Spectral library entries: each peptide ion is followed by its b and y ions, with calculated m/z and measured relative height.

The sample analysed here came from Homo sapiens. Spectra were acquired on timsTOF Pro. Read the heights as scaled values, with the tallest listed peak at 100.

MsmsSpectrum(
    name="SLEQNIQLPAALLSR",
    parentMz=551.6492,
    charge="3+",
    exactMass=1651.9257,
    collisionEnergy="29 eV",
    mass_to_charge=np.array([262.151,330.166,364.227,375.235,420.769,458.225,488.319,559.356,572.267,598.362,630.393,685.352,726.912,727.446,813.410,840.530,926.494,968.589,1081.673,1195.716]),
    intensity=np.array([10,11,12,21,8,19,14,25,60,7,30,27,10,100,9,13,8,9,2,6]),
    ann=["y(2)","b(3)","y(7)++","y(3)","y(8)++","b(4)","y(4)","y(5)","b(5)","y(11)++","y(6)","b(6)","y(13)++","y(7)","b(7)","y(8)","b(8)","y(9)","y(10)","y(11)"]
)

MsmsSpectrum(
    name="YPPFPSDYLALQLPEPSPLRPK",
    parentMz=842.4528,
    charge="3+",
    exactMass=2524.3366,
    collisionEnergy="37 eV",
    mass_to_charge=np.array([261.123,358.176,397.748,505.245,510.795,567.338,610.404,687.909,697.436,779.969,794.488,804.356,923.531,967.420,1011.057,1020.584,1080.504,1133.118,1133.668,1151.541,1261.726,1264.625]),
    intensity=np.array([30,46,50,73,47,53,44,47,47,75,26,51,43,13,6,100,37,38,38,7,33,34]),
    ann=["b(2)","b(3)","y(7)++","b(4)","y(9)++","y(10)++","y(5)","y(12)++","y(6)","y(14)++","y(7)","b(7)","y(8)","b(8)","y(18)++","y(9)","b(9)","y(20)++","y(10)","b(10)","y(11)","b(11)"]
)

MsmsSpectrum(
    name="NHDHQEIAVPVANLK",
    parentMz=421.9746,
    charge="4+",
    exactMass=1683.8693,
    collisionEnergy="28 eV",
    mass_to_charge=np.array([252.109,260.197,316.630,367.136,374.240,381.152,437.694,445.277,473.212,504.195,527.319,544.345,641.398,761.296,874.380,945.417]),
    intensity=np.array([51,69,90,32,52,77,47,79,78,100,12,46,38,50,15,13]),
    ann=["b(2)","y(2)","b(5)++","b(3)","y(3)","b(6)++","b(7)++","y(4)","b(8)++","b(4)","y(10)++","y(5)","y(6)","b(6)","b(7)","b(8)"]
)

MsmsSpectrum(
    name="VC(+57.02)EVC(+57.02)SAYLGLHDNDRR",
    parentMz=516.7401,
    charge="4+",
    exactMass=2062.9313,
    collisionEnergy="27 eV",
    mass_to_charge=np.array([260.106,280.649,331.220,338.162,389.149,406.692,446.247,463.234,488.217,491.744,548.286,560.290,629.818,648.248,665.337,675.317,708.853,735.280,788.868,806.317,812.376,838.402,902.923]),
    intensity=np.array([39,48,33,26,11,15,28,56,34,100,41,14,75,8,16,8,36,17,23,11,14,14,22]),
    ann=["b(2)","y(4)++","y(2)","y(5)++","b(3)","y(6)++","y(3)","y(7)++","b(4)","y(8)++","y(9)++","y(4)","y(10)++","b(5)","y(11)++","y(5)","y(12)++","b(6)","y(13)++","b(7)","y(6)","y(14)++","y(15)++"]
)

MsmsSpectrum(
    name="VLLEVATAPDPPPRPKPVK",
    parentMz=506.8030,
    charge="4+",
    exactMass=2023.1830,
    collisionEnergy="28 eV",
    mass_to_charge=np.array([326.244,343.234,411.271,455.286,459.798,508.324,554.355,568.382,614.364,726.440,821.536,918.588,939.546,1015.641]),
    intensity=np.array([16,25,47,36,35,100,20,15,34,33,23,18,13,36]),
    ann=["b(3)","y(3)","y(7)++","b(4)","y(8)++","y(9)++","b(5)","y(5)","y(11)++","b(7)","y(7)","y(8)","b(18)++","y(9)"]
)

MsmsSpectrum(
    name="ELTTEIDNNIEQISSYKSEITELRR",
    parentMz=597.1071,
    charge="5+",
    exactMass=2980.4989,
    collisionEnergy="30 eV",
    mass_to_charge=np.array([331.220,344.182,445.229,574.272,647.859,674.394,691.375,734.891,787.478,791.433,802.383,855.463,916.521,919.984,1003.553,1030.469,1033.500,1131.648]),
    intensity=np.array([100,65,64,59,81,60,56,97,50,80,58,65,54,63,71,72,80,26]),
    ann=["y(2)","b(3)","b(4)","b(5)","y(10)++","y(5)","y(11)++","y(12)++","y(6)","y(13)++","b(7)","y(14)++","y(7)","y(15)++","y(8)","b(9)","b(18)++","y(9)"]
)

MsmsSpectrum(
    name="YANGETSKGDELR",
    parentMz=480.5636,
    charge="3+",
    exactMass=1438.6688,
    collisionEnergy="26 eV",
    mass_to_charge=np.array([288.203,402.714,406.172,417.246,426.198,453.238,517.759,532.273,535.215,546.270,589.294,603.291,638.810,717.389,804.421,905.469,1034.511,1091.533]),
    intensity=np.array([16,77,18,30,34,27,32,20,8,32,88,100,75,31,21,35,20,21]),
    ann=["y(2)","y(7)++","b(4)","y(3)","b(8)++","y(8)++","y(9)++","y(4)","b(5)","y(10)++","y(5)","y(11)++","y(12)++","y(6)","y(7)","y(8)","y(9)","y(10)"]
)

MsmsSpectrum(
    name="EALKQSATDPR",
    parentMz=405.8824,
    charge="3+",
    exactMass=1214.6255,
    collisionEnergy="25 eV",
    mass_to_charge=np.array([272.172,387.199,451.738,488.246,521.264,559.283,646.315,657.357,774.374]),
    intensity=np.array([100,47,83,64,39,91,51,50,69]),
    ann=["y(2)","y(3)","y(8)++","y(4)","b(10)++","y(5)","y(6)","b(6)","y(7)"]
)